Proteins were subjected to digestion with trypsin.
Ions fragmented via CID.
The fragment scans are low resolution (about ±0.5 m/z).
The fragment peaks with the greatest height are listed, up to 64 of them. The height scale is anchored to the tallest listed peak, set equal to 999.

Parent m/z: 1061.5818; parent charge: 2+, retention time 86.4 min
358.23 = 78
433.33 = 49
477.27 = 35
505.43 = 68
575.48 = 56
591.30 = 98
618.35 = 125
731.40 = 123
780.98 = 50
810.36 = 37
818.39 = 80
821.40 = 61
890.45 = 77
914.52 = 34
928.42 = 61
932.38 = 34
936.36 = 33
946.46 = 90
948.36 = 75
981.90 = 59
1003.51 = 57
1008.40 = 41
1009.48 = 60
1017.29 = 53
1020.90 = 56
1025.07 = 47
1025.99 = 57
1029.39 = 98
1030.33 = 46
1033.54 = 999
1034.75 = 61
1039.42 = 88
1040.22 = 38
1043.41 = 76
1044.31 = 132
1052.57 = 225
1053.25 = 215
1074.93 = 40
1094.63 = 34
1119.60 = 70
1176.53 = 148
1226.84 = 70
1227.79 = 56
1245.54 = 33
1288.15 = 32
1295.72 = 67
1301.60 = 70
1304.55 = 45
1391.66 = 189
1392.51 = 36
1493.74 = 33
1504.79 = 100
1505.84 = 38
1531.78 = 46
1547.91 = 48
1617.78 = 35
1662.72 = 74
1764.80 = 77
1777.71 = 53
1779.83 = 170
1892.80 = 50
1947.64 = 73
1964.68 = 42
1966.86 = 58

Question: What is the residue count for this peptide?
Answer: A total of 17 residues.

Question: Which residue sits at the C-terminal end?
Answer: Lysine, i.e. K.

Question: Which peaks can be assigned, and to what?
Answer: y2 433.33 | y4 575.48 | y6 821.40 | y7 936.36 | y9 1094.63 | y11 1295.72 | y16 1779.83 | y16++ 890.45 | b7 914.52 | b11 1301.60 | b13 1547.91 | y1-H2O 358.23 | b6-NH3 810.36 | p-H2O++ 1052.57

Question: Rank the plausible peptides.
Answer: [TMT6plex]-LPSAQTSNGTDFVAAGK[TMT6plex] [high]

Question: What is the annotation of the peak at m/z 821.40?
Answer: It is y6 at m/z 821.40: the last 6 residues (FVAAGK), charge 1+.

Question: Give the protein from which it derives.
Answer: Protein PRRC2C (Prrc2c, Q3TLH4), residues 1912 to 1928.